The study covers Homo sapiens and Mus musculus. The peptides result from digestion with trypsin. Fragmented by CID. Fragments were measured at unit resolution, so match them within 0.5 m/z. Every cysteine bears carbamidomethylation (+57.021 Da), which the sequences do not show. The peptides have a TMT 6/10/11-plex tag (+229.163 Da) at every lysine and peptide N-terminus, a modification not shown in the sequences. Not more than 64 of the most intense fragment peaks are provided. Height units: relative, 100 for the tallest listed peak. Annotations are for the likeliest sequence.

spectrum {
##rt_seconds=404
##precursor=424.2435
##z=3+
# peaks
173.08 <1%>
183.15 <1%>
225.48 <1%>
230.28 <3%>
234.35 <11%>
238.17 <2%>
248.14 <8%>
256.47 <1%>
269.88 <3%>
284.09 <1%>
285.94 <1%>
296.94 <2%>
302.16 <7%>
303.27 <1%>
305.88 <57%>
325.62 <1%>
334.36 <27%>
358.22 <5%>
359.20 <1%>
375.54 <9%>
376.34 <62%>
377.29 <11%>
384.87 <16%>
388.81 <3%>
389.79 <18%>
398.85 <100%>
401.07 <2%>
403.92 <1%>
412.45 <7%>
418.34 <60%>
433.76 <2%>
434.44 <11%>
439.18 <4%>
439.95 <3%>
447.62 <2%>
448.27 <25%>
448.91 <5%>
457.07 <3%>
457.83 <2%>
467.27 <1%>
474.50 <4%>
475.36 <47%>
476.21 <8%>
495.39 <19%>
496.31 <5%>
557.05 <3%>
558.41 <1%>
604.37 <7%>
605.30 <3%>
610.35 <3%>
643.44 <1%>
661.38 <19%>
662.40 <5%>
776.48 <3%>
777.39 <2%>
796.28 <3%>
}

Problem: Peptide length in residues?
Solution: 7 residues in total.

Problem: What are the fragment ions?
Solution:
376.34 → y1+ +K
475.36 → y2+ +V
604.37 → y3+ +E
661.38 → y4+ +G
776.48 → y5+ +D
388.81 → y5++
495.39 → b2+ +QH
248.14 → b2++
610.35 → b3+ +D
305.88 → b3++
334.36 → b4++ +G
796.28 → b5+ +E
398.85 → b5++
389.79 → b5-H2O++
439.18 → b6-H2O++
448.27 → b6++ or y6-H2O++
418.34 → precursor-H2O+++
377.29 → y1+ 13C
476.21 → y2+ 13C
496.31 → b2+ 13C
605.30 → y3+ 13C
662.40 → y4+ 13C

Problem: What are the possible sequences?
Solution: QHDGEVK
Estimated confidence: 0.99
Also possible: none in contention

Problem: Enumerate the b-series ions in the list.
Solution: b2, b3, b4 and b5.